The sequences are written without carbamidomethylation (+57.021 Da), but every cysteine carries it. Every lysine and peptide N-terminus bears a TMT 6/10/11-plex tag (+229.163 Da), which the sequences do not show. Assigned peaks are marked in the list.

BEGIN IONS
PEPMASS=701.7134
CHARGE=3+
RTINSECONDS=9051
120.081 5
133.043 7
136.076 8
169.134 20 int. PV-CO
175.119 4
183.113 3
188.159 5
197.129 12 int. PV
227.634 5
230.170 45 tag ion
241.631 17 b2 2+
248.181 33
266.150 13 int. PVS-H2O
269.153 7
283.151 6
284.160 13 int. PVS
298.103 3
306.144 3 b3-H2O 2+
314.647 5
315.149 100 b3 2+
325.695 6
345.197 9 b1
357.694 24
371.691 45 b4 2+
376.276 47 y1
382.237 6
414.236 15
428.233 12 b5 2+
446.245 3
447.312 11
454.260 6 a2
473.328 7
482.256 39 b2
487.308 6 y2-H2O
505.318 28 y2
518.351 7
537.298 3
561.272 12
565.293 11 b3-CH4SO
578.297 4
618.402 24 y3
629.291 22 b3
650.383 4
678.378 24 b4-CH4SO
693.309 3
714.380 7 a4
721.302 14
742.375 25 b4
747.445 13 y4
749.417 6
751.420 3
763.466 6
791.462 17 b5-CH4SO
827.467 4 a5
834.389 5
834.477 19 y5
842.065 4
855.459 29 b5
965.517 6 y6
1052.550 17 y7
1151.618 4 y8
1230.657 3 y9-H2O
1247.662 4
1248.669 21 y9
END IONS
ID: DHM[Oxidation]LIPVSMSELEK [99%]
Protein match: N(G),N(G)-dimethylarginine dimethylaminohydrolase 1 (DDAH1, O94760); Organism: Homo sapiens; Measured neutral mass: 2102.118 Da; Order taken from the database: none

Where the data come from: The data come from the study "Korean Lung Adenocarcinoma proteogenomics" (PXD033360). Sample source (organism): Homo sapiens. Sample conditions: material: lung tissue; clinical group: never-smoker lung adenocarcinoma without EGFR or ALK alteration; extract: tryptic peptides, high-pH reversed-phase fraction, global proteome; fraction: 13. Enzymatic digestion was performed using trypsin. Precursors were fragmented using HCD; instrument: Q Exactive.